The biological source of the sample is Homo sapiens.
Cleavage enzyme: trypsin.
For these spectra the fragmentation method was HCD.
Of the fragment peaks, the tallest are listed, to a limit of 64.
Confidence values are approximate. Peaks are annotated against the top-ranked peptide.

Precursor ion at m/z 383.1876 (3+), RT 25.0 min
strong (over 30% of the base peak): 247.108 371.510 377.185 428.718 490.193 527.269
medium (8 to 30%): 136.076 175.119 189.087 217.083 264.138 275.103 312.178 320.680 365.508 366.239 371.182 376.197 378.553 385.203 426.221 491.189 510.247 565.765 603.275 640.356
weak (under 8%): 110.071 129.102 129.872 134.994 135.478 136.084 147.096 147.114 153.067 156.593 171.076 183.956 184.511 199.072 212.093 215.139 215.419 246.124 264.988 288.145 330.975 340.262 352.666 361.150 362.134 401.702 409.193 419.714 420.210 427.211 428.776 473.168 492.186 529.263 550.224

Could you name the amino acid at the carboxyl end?
Arginine (R)

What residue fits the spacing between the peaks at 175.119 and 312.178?
The gap comes to 137.059. The residue that fits is histidine (H), residue mass 137.059.

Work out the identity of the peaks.
imm. H 110.07
imm. Y 136.08
y2++ 156.59
y1 175.12
internal SE-CO 189.09
internal SE-H2O 199.07
internal IT 215.14
internal SE 217.08
y4++ 264.14
b2-NH3 275.10
y2 312.18
y5++ 320.68
b3-H2O 361.15
b3-NH3 362.13
y6-H2O++ 376.20
parent-H2O+++ 377.19
y6++ 385.20
y3-NH3 409.19
y7-H2O++ 419.71
y7-NH3++ 420.21
y3 426.22
y7++ 428.72
b4-H2O 490.19
y8++ 510.25
y4 527.27
b5-H2O 603.28
y5 640.36

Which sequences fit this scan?
QYSEITNHR
Confidence: high, 99%